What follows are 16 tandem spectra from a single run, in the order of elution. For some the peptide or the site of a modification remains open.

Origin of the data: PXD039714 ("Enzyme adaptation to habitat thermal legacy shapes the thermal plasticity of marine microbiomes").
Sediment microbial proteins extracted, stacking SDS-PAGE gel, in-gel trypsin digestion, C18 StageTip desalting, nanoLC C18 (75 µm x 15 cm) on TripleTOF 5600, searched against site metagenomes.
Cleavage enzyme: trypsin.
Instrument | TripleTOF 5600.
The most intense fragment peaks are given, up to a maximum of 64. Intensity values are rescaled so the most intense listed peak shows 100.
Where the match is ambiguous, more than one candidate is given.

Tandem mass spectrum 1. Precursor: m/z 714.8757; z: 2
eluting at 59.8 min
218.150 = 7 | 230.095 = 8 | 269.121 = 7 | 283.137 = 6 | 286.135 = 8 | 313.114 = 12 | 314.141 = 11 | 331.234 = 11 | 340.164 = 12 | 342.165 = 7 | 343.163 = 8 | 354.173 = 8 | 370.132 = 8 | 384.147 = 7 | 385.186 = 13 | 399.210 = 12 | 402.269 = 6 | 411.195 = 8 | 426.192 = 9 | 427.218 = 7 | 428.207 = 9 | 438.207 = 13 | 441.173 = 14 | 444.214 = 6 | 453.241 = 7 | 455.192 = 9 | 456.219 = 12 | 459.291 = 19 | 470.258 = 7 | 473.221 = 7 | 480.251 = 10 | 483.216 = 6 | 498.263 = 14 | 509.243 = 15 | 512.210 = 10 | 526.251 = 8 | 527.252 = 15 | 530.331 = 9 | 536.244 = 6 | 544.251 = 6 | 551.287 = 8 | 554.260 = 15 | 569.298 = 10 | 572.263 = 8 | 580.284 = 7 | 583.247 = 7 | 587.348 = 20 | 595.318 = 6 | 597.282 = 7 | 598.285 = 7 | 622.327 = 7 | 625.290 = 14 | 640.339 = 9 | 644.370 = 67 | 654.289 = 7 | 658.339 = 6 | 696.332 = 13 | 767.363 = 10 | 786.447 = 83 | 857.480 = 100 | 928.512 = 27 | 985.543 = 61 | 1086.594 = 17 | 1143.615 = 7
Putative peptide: LGDGGAGLSGGQRQR
Confidence in the match: high, 90%
Alternative assignments: -
Fragment annotation: 644.370 [y5]; 587.348 [y4]; 459.291 [y3]; 1086.594 [y11]; 343.163 [b4]; 1143.615 [y12]; 658.339 [y14^2+]

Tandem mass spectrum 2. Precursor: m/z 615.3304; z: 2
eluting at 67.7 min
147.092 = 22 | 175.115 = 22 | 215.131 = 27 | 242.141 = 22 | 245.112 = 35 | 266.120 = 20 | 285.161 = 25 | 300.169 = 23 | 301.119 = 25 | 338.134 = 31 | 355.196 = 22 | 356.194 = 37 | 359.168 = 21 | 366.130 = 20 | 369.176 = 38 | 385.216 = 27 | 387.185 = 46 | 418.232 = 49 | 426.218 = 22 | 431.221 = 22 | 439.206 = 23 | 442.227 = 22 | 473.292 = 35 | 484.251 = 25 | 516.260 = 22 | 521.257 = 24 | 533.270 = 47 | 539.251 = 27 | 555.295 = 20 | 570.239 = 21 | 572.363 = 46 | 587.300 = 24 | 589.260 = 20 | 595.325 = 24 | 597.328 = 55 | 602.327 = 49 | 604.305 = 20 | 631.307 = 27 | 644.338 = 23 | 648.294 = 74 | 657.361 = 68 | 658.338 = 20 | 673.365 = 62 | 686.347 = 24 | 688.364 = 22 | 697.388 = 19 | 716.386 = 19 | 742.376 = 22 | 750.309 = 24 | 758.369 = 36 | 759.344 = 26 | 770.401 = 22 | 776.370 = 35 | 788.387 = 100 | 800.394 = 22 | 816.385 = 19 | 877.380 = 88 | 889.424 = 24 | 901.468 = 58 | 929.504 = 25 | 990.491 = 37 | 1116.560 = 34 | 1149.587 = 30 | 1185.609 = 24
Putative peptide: IGSALDAEAQVR
Confidence in the match: moderate, 70%
Alternative assignments: LGSALDAEAQVR (very low, 30%)
These differ only by I and L, which have the same mass.
Fragment annotation under the best match: 788.387 [y7]; 673.365 [y6]; 901.468 [y8]; 602.327 [y5]; 473.292 [y4]; 1116.560 [y11]; 385.216 [y3-17]; 442.227 [y8-18^2+]

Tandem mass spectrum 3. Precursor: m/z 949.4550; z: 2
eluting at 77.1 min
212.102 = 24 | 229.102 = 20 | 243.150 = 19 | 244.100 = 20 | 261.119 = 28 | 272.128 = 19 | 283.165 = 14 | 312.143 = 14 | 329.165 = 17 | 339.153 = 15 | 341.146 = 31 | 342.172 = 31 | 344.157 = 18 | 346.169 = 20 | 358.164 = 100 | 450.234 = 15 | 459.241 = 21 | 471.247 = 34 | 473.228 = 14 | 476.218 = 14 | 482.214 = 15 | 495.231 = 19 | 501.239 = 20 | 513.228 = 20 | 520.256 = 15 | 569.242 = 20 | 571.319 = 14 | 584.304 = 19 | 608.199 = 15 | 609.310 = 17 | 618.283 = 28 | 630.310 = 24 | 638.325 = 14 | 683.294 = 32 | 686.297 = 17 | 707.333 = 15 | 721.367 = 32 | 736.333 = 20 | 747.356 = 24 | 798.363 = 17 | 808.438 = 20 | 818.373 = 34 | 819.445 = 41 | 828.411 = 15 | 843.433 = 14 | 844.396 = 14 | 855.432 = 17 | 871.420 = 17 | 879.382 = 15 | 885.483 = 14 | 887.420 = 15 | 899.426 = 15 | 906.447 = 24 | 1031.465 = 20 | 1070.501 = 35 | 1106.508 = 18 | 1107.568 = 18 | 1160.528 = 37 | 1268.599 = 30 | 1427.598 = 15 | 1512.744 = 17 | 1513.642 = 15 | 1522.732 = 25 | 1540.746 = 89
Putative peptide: KAEAETPQQSPMELPNQ
Confidence in the match: high, 90%
Alternative assignments: -
Fragment annotation: 1540.746 [b14]; 1070.501 [b10]; 471.247 [y4]; 341.146 [y3-17]; 1268.599 [y11]; 261.119 [y2]; 1522.732 [b14-18]; 630.310 [b6]; 344.157 [int. QQS]; 855.432 [b8]; 1512.744 [a14]

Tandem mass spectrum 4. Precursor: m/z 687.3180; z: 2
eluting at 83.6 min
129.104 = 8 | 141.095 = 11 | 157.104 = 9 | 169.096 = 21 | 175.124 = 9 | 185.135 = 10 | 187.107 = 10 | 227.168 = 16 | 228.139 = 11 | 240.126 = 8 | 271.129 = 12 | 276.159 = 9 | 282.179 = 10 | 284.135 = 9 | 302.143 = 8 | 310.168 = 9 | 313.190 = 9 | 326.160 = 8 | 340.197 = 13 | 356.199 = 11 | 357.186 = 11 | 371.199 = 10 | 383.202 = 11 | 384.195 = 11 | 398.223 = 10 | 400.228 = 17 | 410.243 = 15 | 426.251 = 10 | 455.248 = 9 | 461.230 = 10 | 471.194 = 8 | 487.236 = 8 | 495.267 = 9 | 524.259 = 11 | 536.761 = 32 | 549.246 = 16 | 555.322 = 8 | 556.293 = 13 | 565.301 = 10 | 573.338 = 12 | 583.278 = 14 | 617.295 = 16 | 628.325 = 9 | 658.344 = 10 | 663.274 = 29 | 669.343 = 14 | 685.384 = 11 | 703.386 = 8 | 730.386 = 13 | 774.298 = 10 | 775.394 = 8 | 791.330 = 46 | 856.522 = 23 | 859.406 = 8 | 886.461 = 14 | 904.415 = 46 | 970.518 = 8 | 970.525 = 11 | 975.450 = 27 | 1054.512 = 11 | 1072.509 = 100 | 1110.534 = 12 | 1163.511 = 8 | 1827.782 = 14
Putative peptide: SDVPALQNC[+45.9877]PQR
Confidence in the match: high, 90%
Alternative assignments: -
Fragment annotation: 1072.509 [y9]; 791.330 [y6]; 904.415 [y7]; 536.761 [y9^2+]; 663.274 [y5]; 975.450 [y8]; 400.228 [y3]; 410.243 [int. PALQ]; 383.202 [y3-17]; 774.298 [y6-17]; 565.301 [b6-18]; 313.190 [int. ALQ]

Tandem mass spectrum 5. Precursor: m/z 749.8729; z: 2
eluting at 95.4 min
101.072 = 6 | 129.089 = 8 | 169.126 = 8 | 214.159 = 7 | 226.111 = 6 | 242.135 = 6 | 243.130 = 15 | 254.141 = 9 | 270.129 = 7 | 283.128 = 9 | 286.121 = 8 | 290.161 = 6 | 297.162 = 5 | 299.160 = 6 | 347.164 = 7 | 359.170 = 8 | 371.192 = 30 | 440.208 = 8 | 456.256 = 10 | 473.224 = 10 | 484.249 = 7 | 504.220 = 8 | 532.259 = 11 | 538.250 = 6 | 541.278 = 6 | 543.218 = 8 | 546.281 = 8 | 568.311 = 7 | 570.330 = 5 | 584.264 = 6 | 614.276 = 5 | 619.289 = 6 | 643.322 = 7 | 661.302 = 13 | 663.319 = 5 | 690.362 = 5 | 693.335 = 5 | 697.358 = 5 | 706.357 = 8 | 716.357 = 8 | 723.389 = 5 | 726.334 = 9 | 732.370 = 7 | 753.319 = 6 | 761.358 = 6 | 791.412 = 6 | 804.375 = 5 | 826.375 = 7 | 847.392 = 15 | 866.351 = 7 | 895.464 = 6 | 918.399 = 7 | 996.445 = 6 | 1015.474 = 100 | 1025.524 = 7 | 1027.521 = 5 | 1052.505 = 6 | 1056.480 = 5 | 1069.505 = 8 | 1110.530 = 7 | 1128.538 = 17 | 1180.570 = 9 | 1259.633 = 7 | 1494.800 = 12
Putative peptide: LEQLPAADELEDR
Confidence in the match: very high, 99%
Alternative assignments: -
Fragment annotation: 1015.474 [y9]; 371.192 [b3]; 1128.538 [y10]; 243.130 [b2]; 847.392 [y7]; 661.302 [y5]; 532.259 [y4]; 1110.530 [y10-18]; 918.399 [y8]; 101.072 [imm. Q]; 693.335 [y12^2+]; 723.389 [b7]

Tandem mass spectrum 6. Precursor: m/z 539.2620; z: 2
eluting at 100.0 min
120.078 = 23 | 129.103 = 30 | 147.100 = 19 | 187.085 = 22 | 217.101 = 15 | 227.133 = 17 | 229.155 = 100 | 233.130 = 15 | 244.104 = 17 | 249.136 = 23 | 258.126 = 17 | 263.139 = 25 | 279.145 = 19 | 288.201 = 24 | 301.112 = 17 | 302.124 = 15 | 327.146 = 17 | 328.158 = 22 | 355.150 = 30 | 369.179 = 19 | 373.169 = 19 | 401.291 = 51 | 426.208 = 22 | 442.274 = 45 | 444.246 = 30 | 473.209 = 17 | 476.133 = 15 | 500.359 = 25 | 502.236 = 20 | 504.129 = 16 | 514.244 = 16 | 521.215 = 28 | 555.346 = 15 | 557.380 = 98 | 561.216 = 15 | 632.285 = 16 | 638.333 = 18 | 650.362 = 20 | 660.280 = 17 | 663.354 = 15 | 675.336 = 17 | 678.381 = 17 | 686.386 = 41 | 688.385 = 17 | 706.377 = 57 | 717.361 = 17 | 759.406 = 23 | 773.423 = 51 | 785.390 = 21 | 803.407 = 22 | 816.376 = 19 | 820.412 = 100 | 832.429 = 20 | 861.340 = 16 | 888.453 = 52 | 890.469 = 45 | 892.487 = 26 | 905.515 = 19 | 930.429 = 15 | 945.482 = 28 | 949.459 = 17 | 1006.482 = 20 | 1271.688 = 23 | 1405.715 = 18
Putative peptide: AGENC[+45.9877]GVLLR
Confidence in the match: high, 90%
Alternative assignments: -
Fragment annotation: 820.412 [y7]; 557.380 [y5]; 706.377 [y6]; 401.291 [y3]; 500.359 [y4]; 288.201 [y2]; 1006.482 [y9]; 301.112 [int. GEN]; 949.459 [y8]; 504.129 [b5-17]

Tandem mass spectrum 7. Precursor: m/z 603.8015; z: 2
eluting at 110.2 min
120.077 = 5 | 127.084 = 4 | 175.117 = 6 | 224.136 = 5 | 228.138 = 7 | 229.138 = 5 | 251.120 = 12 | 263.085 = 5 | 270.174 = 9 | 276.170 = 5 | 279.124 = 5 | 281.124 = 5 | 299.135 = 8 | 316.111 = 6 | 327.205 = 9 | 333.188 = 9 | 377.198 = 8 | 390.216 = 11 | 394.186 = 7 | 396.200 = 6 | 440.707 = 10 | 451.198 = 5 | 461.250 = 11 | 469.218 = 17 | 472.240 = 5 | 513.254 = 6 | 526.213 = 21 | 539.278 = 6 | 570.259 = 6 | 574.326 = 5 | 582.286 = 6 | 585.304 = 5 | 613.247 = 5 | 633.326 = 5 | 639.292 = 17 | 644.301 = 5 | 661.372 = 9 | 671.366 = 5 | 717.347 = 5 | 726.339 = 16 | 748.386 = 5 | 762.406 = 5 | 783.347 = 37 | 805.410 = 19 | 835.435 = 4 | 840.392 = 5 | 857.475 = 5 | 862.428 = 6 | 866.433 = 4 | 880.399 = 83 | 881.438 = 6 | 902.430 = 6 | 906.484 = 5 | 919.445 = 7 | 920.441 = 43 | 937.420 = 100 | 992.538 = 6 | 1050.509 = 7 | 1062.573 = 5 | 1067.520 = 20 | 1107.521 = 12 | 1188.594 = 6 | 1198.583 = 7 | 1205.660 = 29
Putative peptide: VGIGPGSIC[+45.9877]TTR
Confidence in the match: high, 90%
Alternative assignments: -
Fragment annotation: 937.420 [y9]; 880.399 [y8]; 783.347 [y7]; 526.213 [y4]; 469.218 [y9^2+]; 639.292 [y5]; 726.339 [y6]; 1107.521 [y11]; 440.707 [y8^2+]; 327.205 [b4]; 299.135 [int. GPGS]; 1050.509 [y10]; 175.117 [y1]; 276.170 [y2]

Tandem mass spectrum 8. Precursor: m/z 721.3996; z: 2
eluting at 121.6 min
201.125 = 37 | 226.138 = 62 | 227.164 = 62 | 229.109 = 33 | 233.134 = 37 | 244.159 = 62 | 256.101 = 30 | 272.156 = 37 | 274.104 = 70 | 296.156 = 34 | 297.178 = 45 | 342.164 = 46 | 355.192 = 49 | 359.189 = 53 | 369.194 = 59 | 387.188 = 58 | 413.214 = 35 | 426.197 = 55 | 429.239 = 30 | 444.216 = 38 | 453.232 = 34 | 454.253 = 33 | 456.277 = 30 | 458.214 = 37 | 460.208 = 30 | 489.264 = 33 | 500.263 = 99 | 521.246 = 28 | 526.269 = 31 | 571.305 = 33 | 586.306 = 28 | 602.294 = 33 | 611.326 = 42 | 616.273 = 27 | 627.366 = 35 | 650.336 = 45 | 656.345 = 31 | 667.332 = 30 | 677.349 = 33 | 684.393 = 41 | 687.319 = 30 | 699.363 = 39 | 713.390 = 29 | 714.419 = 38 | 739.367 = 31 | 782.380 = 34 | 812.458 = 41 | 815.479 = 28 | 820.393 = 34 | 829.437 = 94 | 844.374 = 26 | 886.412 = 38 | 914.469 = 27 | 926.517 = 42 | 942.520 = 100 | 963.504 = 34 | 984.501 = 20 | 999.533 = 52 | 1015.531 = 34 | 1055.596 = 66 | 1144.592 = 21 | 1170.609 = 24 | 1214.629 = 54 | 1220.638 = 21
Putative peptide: ASDLLIDSALAQPK
Confidence in the match: high, 90%
Alternative assignments: -
Fragment annotation: 942.520 [y9]; 500.263 [b5]; 829.437 [y8]; 274.104 [b3]; 1055.596 [y10]; 387.188 [b4]; 359.189 [a4]; 999.533 [b10]; 355.192 [y3-17]; 714.419 [y7]

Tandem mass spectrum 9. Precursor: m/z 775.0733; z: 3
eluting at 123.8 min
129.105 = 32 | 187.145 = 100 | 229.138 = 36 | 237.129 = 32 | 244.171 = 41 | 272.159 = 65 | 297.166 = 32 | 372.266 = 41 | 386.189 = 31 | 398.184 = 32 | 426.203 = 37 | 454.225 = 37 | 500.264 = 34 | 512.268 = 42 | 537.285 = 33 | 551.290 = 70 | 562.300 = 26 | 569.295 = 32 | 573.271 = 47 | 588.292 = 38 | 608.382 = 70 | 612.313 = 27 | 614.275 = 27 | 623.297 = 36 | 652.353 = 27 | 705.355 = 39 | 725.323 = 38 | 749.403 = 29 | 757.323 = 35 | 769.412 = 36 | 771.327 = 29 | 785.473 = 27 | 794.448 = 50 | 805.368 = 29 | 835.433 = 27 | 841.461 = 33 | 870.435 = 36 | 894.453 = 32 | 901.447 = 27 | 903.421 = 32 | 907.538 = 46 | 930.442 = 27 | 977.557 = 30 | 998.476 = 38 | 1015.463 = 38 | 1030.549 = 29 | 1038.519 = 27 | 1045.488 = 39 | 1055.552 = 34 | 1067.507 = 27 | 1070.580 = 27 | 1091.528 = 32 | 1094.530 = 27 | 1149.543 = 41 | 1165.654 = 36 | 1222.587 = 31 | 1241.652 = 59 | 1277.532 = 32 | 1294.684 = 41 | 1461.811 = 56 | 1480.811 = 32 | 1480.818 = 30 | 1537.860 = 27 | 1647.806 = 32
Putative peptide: TIGLDSAQGPAAGNYIADHVKPK
Confidence in the match: high, 90%
Alternative assignments: -
Fragment annotation: 187.145 [a2]; 608.382 [y5]; 272.159 [b3]; 1241.652 [y11]; 794.448 [y7]; 907.538 [y8]; 372.266 [y3]; 1294.684 [y12-18]; 769.412 [y15^2+]; 500.264 [b5]; 569.295 [b6-18]; 1480.811 [y14]; 1070.580 [y9]

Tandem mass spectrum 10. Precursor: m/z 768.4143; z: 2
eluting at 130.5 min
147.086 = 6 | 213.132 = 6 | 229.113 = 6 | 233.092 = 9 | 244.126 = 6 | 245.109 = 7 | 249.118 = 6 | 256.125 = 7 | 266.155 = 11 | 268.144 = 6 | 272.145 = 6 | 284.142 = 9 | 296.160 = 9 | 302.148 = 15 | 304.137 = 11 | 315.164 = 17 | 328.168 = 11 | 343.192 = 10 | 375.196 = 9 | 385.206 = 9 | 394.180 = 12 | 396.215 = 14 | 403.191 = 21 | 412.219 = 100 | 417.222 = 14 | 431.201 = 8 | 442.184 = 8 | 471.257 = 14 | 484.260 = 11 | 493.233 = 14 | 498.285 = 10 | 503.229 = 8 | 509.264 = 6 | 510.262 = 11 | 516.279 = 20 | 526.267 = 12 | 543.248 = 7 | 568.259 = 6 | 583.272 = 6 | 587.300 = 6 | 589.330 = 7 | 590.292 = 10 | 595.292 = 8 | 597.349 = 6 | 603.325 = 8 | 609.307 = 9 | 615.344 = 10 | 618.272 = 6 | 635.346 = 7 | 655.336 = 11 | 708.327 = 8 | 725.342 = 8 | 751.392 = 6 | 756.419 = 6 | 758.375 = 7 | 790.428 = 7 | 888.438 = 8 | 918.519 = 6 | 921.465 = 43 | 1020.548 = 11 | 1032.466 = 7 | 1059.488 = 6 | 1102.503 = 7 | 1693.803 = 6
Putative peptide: LTMAVVPLGQNPPAQ
Confidence in the match: high, 90%
Alternative assignments: -
Fragment annotation: 412.219 [y4]; 921.465 [y9]; 516.279 [b5]; 315.164 [y3]; 417.222 [b4]; 526.267 [y5]; 1020.548 [y10]; 328.168 [b3-18]; 510.262 [int. PLGQN]; 615.344 [b6]; 597.349 [b6-18]

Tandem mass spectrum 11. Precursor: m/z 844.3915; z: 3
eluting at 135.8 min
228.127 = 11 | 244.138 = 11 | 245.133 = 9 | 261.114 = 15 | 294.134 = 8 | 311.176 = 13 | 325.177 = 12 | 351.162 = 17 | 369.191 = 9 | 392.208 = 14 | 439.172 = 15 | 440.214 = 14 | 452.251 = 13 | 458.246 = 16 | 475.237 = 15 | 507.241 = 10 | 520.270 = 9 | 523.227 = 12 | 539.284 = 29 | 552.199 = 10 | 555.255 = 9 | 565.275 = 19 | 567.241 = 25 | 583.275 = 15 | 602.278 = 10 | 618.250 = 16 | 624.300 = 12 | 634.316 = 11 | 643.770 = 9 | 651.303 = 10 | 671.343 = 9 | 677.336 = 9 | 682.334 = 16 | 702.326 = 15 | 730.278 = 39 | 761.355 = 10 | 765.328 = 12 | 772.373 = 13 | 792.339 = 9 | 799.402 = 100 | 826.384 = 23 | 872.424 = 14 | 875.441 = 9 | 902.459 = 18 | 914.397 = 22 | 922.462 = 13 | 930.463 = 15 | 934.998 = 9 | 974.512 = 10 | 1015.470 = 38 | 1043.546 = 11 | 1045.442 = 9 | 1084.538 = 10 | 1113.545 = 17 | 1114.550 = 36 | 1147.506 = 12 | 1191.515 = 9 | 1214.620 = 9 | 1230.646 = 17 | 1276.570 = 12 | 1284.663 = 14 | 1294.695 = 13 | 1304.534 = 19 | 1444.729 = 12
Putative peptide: DGHEQYISDTTGLVTDPYFSGTK
Confidence in the match: high, 90%
Alternative assignments: -
Fragment annotation: 799.402 [y7]; 730.278 [b6]; 1015.470 [y9]; 1114.550 [y10]; 539.284 [y5]; 1304.534 [b12]; 392.208 [y4]; 1284.663 [y12]; 634.316 [y12-17^2+]; 643.770 [b12-18^2+]; 1045.442 [b9]

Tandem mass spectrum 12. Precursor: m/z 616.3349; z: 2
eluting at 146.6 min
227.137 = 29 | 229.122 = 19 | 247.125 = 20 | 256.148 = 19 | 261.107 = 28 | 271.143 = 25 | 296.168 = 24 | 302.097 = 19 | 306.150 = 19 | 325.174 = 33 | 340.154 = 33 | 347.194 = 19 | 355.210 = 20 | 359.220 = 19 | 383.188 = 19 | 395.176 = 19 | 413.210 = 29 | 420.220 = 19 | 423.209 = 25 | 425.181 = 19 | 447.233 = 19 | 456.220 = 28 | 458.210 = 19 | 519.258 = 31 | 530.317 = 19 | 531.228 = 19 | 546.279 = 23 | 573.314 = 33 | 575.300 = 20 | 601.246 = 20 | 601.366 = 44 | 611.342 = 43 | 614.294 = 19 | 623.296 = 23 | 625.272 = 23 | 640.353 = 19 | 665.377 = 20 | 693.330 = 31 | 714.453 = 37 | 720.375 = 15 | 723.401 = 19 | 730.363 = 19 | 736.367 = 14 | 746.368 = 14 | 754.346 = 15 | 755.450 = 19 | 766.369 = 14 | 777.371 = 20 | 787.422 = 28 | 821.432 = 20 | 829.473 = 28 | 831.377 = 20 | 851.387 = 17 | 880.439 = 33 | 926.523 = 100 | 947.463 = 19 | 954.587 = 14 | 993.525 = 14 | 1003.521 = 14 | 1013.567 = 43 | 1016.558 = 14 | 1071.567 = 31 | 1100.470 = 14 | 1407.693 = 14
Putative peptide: AFSPDLAEIIR
Confidence in the match: very high, 99%
Alternative assignments: -
Fragment annotation: 926.523 [y8]; 601.366 [y5]; 1013.567 [y9]; 714.453 [y6]; 829.473 [y7]; 831.377 [b8]; 306.150 [b3]

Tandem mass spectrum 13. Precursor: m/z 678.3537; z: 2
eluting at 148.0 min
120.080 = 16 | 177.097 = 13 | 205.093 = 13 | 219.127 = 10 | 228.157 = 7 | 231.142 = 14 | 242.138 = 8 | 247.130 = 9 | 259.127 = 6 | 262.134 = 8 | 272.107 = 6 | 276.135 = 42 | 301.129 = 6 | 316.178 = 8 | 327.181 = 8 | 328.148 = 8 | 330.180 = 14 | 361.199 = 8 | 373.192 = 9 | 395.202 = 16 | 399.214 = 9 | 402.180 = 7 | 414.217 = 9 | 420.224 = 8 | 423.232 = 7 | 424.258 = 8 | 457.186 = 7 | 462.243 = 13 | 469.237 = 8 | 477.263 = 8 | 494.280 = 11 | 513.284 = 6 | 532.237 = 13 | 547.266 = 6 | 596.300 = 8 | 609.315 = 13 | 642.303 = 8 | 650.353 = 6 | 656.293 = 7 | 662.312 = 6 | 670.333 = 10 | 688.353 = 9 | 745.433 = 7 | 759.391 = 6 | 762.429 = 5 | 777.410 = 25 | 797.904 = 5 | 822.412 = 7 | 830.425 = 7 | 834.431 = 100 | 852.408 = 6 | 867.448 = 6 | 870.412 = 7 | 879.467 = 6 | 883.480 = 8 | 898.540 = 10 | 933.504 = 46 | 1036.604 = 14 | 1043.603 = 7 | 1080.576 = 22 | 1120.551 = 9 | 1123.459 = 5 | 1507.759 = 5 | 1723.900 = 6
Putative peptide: GFAFVGPAFTDVK
Confidence in the match: high, 90%
Alternative assignments: -
Fragment annotation: 834.431 [y8]; 933.504 [y9]; 276.135 [b3]; 777.410 [y7]; 1080.576 [y10]; 120.080 [imm. F]; 532.237 [int. PAFTD]; 609.315 [y5]; 759.391 [y7-18]

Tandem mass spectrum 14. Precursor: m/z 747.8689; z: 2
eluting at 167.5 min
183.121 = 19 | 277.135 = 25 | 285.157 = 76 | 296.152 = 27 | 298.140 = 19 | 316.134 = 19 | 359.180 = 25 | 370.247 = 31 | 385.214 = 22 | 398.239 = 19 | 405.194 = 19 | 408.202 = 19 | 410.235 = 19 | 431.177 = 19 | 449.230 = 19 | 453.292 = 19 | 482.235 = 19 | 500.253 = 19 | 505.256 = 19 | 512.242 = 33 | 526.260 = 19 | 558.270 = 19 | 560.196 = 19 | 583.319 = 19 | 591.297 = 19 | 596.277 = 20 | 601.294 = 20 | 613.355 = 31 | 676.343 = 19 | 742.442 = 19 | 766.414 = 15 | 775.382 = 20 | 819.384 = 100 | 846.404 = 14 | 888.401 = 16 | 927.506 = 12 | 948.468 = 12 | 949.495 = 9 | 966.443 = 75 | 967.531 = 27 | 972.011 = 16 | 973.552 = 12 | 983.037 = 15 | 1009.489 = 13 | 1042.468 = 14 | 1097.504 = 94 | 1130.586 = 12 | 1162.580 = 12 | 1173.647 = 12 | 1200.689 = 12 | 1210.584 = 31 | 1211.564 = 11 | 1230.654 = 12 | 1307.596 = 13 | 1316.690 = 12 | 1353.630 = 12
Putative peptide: GLNLMFPMSDELK
Confidence in the match: high, 90%
Alternative assignments: -
Fragment annotation: 819.384 [y7]; 1097.504 [y9]; 285.157 [b3]; 966.443 [y8]; 370.247 [a4]; 1210.584 [y10]; 316.134 [int. PMS]; 398.239 [b4]; 591.297 [y5]; 676.343 [b6]; 1307.596 [y11-17]; 948.468 [y8-18]

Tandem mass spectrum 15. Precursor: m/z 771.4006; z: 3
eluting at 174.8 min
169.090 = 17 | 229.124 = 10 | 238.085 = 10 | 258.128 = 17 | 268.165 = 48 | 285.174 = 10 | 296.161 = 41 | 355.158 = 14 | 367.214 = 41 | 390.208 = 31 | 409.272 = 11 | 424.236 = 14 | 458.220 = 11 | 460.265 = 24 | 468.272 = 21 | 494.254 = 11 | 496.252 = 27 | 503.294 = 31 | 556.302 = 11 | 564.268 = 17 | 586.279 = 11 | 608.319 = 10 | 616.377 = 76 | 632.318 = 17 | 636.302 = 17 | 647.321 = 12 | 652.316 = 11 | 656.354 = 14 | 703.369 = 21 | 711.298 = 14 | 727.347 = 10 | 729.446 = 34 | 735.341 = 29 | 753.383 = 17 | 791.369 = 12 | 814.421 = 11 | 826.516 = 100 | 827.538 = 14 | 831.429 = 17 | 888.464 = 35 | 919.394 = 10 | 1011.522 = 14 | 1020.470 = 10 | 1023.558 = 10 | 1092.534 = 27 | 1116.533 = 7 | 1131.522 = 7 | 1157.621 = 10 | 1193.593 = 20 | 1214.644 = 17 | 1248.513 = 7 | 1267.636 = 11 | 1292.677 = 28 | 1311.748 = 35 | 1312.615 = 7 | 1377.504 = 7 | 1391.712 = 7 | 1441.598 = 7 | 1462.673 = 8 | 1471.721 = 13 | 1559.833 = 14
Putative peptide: [Gln->pyro-Glu]-QALAETGVPAVVTGFGQAGDALTR
Confidence in the match: high, 90%
Alternative assignments: -
Fragment annotation: 268.165 [a3]; 296.161 [b3]; 888.464 [y9]; 1292.677 [y13]; 1092.534 [y11]; 703.369 [y7]; 1193.593 [y12]; 636.302 [b7-18]; 753.383 [b8]; 831.429 [y8]; 1559.833 [y16]; 814.421 [y8-17]; 1391.712 [y14]

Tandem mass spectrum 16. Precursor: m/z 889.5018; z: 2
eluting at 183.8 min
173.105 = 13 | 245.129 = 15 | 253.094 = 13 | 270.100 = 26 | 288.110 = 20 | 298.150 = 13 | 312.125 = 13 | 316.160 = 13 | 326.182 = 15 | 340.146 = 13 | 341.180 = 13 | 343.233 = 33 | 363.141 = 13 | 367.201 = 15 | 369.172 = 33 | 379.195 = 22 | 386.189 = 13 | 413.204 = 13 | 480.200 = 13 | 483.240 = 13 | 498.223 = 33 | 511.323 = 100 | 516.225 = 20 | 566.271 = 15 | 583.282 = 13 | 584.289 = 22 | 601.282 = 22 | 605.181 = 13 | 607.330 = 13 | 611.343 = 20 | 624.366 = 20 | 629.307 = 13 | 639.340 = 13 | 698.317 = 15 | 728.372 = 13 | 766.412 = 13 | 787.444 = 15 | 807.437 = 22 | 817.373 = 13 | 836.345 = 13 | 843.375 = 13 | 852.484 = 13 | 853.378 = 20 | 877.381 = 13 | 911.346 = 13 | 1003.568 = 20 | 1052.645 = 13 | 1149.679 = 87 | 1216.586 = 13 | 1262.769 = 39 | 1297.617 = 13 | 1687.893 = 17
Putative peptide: EGTVELPLSDLLPAPVK
Confidence in the match: high, 90%
Alternative assignments: -
Fragment annotation: 511.323 [y5]; 1149.679 [y11]; 1262.769 [y12]; 343.233 [y3]; 369.172 [b4-18]; 498.223 [b5-18]; 516.225 [b5]; 413.204 [int. PLSD]; 629.307 [b6]; 1052.645 [y10]